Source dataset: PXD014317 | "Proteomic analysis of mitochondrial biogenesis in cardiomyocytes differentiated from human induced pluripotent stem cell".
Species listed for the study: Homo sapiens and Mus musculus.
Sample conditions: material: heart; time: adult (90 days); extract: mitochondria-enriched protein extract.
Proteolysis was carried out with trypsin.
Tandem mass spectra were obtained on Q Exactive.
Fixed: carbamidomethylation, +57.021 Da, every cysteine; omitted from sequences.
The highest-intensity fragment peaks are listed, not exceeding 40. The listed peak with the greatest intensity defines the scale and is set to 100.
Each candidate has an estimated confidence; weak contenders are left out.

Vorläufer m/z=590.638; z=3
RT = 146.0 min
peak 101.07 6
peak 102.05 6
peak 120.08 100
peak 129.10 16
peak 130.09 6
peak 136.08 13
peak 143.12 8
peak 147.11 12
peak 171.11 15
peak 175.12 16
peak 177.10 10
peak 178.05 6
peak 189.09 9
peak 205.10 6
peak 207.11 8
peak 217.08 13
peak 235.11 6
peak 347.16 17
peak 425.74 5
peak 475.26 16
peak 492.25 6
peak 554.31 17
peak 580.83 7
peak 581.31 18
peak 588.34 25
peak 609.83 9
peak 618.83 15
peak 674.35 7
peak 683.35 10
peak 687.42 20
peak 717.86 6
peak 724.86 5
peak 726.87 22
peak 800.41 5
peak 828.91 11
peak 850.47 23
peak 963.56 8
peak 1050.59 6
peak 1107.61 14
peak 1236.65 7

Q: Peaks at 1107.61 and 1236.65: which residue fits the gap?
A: A residue mass of 129.04, that of glutamate (E), matches the observed gap of 129.04.

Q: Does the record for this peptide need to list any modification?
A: The answer is no.

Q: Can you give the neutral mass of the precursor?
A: 1768.892 Da, which is the difference m/z − 1.00728 multiplied by 3.

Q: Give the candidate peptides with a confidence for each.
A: LGFSEEGSLYVLKGDR [confident, 99%]

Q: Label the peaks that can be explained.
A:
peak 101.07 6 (?)
peak 102.05 6 (imm. E)
peak 120.08 100 (imm. F)
peak 129.10 16 (?)
peak 130.09 6 (?)
peak 136.08 13 (imm. Y)
peak 143.12 8 (a2)
peak 147.11 12 (?)
peak 171.11 15 (b2)
peak 175.12 16 (y1)
peak 177.10 10 (int GF-CO)
peak 178.05 6 (?)
peak 189.09 9 (int SE-CO)
peak 205.10 6 (int GF)
peak 207.11 8 (int FS-CO)
peak 217.08 13 (int SE)
peak 235.11 6 (int FS)
peak 347.16 17 (y3)
peak 425.74 5 (y7 2+)
peak 475.26 16 (y4)
peak 492.25 6 (?)
peak 554.31 17 (y10 2+)
peak 580.83 7 (?)
peak 581.31 18 (?)
peak 588.34 25 (y5)
peak 609.83 9 (y11-H2O 2+)
peak 618.83 15 (y11 2+)
peak 674.35 7 (y12-H2O 2+)
peak 683.35 10 (y12 2+)
peak 687.42 20 (y6)
peak 717.86 6 (y13-H2O 2+)
peak 724.86 5 (?)
peak 726.87 22 (y13 2+)
peak 800.41 5 (y14 2+)
peak 828.91 11 (y15 2+)
peak 850.47 23 (y7)
peak 963.56 8 (y8)
peak 1050.59 6 (y9)
peak 1107.61 14 (y10)
peak 1236.65 7 (y11)

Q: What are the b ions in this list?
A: b2.

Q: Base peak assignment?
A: The m/z 120.08 peak is imm. F, meaning the immonium ion of phenylalanine.